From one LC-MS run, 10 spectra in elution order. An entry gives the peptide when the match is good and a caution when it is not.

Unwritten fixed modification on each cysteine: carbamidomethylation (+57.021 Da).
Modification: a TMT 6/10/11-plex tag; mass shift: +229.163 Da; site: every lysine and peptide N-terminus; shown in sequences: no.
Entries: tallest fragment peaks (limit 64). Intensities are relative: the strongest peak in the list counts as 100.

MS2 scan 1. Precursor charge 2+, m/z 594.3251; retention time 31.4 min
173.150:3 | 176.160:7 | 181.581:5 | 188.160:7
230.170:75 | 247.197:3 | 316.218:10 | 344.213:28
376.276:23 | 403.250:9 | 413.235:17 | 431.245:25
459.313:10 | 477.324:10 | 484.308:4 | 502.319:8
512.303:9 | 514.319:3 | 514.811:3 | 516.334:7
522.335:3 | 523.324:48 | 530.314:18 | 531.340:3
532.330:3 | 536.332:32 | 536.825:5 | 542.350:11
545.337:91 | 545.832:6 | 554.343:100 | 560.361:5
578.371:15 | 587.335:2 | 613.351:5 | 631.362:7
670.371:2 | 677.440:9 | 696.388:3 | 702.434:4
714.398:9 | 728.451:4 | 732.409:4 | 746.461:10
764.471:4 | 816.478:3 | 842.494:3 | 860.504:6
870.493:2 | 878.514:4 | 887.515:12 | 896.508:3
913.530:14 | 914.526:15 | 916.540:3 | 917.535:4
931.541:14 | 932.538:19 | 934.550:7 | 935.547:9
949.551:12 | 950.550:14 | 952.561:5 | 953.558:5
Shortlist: {"AAAS(ph)TTK": "30%", "AAASTT(ph)K": "15%", "AAAST(ph)TK": "10%"}
The site of the modification is ambiguous.
Peak labels (first sequence): prec-98(2+) at 545.34, whole tag at 230.17, y1 at 376.28, y3 at 578.37, y2 at 477.32, y2-18 at 459.31, b4-98 at 512.30, b6-98 at 714.40, b5-98 at 613.35, y3-18 at 560.36

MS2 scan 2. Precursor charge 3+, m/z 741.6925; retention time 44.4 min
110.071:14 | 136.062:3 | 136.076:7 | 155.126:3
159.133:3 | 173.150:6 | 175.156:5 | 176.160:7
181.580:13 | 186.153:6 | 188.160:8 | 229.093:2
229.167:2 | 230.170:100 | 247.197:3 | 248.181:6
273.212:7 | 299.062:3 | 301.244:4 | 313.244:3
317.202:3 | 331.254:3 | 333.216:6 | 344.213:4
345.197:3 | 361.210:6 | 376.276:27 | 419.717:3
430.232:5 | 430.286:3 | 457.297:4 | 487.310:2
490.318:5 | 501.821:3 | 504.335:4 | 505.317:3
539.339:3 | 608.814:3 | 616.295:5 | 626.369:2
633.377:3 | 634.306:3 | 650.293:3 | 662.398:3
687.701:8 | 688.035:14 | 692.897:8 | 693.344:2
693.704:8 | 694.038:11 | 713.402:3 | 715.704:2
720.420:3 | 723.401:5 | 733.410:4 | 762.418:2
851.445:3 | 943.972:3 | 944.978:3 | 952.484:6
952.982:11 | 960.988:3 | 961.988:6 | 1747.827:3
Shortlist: no confident match

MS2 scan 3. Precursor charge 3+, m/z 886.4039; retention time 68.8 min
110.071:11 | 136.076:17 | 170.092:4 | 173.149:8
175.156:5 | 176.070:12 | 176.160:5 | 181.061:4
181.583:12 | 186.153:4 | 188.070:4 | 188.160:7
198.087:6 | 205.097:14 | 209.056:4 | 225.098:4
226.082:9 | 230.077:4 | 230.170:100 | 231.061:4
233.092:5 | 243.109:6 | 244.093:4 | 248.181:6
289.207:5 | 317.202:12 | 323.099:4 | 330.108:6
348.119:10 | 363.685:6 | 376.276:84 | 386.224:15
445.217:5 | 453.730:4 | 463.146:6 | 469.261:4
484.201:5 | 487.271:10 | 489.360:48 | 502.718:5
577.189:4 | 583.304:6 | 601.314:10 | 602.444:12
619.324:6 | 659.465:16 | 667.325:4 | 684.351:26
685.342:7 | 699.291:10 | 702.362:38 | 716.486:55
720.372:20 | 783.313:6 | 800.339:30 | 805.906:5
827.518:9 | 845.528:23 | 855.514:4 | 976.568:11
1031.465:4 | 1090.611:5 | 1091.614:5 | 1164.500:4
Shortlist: none found

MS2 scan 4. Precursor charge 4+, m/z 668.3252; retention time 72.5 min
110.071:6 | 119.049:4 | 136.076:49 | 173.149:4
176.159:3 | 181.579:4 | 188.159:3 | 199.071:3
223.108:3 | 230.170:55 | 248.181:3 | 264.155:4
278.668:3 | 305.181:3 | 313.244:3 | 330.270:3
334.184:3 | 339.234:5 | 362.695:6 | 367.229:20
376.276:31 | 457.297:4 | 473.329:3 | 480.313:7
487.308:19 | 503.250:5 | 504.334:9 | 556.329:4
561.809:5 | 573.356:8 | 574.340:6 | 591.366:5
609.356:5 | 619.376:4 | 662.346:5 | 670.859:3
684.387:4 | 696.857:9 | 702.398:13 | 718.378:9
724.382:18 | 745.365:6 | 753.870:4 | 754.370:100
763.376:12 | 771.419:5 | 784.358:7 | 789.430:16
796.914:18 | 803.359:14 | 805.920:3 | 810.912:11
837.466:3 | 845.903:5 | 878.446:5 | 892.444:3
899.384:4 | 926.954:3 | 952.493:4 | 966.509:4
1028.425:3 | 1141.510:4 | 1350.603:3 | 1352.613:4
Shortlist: unassigned

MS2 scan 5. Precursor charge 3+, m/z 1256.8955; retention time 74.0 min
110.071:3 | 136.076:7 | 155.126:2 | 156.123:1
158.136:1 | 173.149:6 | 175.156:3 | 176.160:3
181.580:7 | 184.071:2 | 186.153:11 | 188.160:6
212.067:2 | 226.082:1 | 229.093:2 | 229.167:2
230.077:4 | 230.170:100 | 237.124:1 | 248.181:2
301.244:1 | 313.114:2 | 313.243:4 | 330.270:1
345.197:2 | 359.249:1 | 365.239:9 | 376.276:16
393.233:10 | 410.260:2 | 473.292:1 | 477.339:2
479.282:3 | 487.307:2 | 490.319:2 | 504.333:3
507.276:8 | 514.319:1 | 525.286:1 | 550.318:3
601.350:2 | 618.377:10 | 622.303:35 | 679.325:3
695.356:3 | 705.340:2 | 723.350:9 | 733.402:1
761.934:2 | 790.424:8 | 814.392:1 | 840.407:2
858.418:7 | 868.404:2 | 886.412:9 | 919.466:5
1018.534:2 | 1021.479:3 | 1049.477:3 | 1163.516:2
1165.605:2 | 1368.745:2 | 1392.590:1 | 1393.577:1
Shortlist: no peptide assigned

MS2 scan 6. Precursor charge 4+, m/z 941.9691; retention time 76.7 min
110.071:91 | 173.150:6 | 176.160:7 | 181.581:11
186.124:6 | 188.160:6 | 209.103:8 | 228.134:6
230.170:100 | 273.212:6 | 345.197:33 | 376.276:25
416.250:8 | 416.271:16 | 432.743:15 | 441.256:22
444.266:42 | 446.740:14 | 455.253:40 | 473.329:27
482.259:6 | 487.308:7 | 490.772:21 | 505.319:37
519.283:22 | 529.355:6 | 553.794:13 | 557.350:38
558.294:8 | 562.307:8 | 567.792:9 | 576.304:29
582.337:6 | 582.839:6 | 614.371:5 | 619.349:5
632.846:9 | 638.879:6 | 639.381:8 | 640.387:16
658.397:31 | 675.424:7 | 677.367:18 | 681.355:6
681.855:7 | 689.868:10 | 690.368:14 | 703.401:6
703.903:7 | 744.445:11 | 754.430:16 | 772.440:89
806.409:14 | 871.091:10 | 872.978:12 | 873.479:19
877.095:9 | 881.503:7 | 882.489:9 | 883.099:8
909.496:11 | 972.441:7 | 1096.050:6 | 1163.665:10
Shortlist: no peptide assigned

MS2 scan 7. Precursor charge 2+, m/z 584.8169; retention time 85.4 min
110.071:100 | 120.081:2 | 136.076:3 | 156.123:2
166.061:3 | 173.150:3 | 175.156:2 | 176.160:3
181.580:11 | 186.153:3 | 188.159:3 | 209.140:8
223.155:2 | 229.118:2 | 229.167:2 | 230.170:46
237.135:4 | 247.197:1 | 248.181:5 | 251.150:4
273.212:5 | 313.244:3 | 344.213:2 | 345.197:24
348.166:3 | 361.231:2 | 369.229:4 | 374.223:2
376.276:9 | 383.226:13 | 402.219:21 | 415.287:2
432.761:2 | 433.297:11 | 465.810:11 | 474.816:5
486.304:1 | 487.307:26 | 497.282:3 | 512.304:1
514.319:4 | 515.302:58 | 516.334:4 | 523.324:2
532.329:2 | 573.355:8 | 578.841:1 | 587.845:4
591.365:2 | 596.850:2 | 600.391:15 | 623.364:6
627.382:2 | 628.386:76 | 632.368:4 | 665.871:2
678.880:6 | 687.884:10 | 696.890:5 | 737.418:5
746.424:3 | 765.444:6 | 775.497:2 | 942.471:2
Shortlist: unidentified

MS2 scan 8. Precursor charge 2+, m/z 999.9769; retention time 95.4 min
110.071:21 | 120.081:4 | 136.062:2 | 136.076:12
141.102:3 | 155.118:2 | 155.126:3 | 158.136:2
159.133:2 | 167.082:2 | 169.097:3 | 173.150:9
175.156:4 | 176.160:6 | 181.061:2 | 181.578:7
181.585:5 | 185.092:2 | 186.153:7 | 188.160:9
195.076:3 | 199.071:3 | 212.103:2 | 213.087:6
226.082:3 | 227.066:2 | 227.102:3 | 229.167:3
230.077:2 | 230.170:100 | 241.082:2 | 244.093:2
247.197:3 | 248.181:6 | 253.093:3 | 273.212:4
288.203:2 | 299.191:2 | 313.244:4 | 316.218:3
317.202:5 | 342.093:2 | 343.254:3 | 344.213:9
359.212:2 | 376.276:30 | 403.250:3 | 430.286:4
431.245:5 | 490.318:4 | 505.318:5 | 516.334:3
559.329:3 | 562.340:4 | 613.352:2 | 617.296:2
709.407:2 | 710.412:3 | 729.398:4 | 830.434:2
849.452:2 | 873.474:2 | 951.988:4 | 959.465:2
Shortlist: {"NSIS(ph)ESEAYFGEK": "35%", "NSISES(ph)EAYFGEK": "25%", "NSISESEAY(ph)FGEK": "20%"}
The site of the modification is ambiguous.
Peak labels (first sequence): whole tag at 230.17, y1 at 376.28, Imm-Y at 136.08, b1 at 344.21, b2 at 431.25, y2 at 505.32, Imm-F at 120.08, y3 at 562.34, a1 at 316.22, a2 at 403.25, a3 at 516.33, y4 at 709.41, b4-98 at 613.35

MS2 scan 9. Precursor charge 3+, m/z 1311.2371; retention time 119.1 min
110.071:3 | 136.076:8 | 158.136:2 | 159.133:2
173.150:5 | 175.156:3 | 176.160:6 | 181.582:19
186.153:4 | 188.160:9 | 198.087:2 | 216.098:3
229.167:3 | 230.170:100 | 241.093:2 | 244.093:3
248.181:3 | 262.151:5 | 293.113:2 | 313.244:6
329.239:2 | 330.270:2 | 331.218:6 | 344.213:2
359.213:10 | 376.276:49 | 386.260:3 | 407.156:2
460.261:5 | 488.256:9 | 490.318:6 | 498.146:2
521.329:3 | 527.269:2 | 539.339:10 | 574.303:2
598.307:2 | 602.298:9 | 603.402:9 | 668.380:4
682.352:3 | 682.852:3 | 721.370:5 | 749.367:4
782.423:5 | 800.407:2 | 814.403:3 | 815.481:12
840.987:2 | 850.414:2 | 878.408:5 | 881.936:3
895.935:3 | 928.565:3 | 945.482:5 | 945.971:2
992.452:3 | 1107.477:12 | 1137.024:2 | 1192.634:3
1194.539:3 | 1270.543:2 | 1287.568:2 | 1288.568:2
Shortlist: no peptide assigned

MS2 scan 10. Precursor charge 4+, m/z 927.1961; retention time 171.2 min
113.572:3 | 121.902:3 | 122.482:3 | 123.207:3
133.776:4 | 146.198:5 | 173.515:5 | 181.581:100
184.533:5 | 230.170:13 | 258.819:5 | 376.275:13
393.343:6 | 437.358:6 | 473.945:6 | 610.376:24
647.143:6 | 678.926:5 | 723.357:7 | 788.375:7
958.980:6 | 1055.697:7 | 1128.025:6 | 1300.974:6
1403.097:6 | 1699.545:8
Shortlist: unknown

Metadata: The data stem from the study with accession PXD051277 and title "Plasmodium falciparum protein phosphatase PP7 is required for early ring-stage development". In terms of species, the sample is from Plasmodium falciparum 3D7. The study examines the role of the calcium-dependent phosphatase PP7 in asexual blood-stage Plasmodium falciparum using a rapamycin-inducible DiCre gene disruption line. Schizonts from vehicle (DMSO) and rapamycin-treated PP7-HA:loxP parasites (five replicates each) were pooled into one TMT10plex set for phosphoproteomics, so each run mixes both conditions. Sample conditions: strain: 3D7 DiCre PP7-HA:loxP; material: schizonts (saponin-lysed parasite pellet); medium: RPMI 1640 with Albumax II in human erythrocytes; extract: SMOAC phosphopeptide enrichment, basic reversed-phase fractionation; tmt channels: vehicle (DMSO) vs rapamycin-induced PP7 disruption, 5 each; fraction: fraction 4. Proteins were cut into peptides with trypsin. Fragmentation: HCD; instrument: Orbitrap Eclipse.